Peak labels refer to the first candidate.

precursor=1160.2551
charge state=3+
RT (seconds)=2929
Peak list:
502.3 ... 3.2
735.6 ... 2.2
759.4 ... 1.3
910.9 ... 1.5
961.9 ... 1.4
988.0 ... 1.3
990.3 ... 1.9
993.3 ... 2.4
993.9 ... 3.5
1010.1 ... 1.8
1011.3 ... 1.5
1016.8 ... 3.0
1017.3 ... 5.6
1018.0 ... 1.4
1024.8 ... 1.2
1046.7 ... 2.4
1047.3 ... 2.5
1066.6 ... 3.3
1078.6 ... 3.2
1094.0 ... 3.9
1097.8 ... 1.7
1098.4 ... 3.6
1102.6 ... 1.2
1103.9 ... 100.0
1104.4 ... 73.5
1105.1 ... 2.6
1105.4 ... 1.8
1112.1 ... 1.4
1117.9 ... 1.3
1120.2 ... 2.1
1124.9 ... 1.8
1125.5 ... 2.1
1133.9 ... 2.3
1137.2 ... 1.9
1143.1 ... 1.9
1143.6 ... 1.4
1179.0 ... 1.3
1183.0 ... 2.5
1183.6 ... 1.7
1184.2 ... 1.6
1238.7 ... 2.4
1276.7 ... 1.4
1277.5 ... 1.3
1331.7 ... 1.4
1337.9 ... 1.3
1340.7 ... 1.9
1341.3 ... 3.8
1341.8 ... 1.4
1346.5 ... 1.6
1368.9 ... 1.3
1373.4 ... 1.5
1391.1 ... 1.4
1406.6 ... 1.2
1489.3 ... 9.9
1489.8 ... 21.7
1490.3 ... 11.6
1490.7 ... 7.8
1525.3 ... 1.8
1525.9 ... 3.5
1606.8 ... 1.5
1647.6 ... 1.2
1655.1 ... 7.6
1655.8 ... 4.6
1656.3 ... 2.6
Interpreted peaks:
m/z 1104.4: y21 2+
m/z 1489.3: y29 2+
m/z 1655.1: y32 2+
m/z 502.3: b5
m/z 1183.0: y23 2+
m/z 993.3: y29 3+
m/z 735.6: y6
Candidate peptides:
1) AVPYAPTVEADTGTGTQPAGKLESISAMPAYKEK [probable]
Modifications: none
Molecular formula: C153H244N38O52S
Calculated mass: 3477.7338 Da
Intensity explained: 29%
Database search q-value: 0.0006
Neutral mass: 3477.743 Da

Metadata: The material is from Arabidopsis thaliana. Sample details: strain: Col-0; material: seedlings; time: 12 days growth; extract: Strep-Tactin affinity purification of TST-AGO1 complexes. The protein sample was treated with trypsin for digestion. Instrument: Orbitrap Fusion, CID. The fragment scans are low resolution (about ±0.5 m/z).